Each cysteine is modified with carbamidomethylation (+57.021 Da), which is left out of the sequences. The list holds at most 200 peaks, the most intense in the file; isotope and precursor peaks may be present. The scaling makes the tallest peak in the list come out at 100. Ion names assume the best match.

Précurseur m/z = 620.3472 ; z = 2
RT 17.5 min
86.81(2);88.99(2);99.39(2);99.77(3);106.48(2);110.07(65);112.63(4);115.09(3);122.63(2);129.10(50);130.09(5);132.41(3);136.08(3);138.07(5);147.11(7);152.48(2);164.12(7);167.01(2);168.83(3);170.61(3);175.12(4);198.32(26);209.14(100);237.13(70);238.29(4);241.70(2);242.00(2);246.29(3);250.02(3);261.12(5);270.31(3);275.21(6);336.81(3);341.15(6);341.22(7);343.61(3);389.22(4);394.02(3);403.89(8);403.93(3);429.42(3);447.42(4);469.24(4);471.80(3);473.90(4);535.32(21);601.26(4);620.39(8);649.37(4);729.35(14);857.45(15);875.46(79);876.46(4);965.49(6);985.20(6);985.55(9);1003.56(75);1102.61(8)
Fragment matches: 147.11 y1; 275.21 y2; 535.32 y4; 649.37 y5; 875.46 y7; 1003.56 y8; 237.13 b2; 965.49 b8; 129.10 y1-H2O; 130.09 y1-NH3; 857.45 y7-H2O; 985.55 y8-H2O; 209.14 a2; 261.12 PY internal; 341.15 PEN internal; 389.22 PYK internal; 469.24 KPEN internal; 601.26 PENPY internal; 729.35 PENPYK internal; 110.07 Imm-H; 136.08 Imm-Y; 876.46 y7 13C
Plausible peptides:
1. HVKPENPYKK (99%)
PTMs: none
Precursor error: +2.2 ppm
Bonds covered: 6 of 9
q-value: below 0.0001
From protein: Putative titin (G4V6G9)
Residues: 673-682
Taxon: Schistosoma mansoni
Measured neutral mass: 1238.680 Da
Stretches of unproven order: H1-V2, P4-E5, P7-Y8

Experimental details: Organism of origin: Schistosoma mansoni. Cleavage enzyme: trypsin.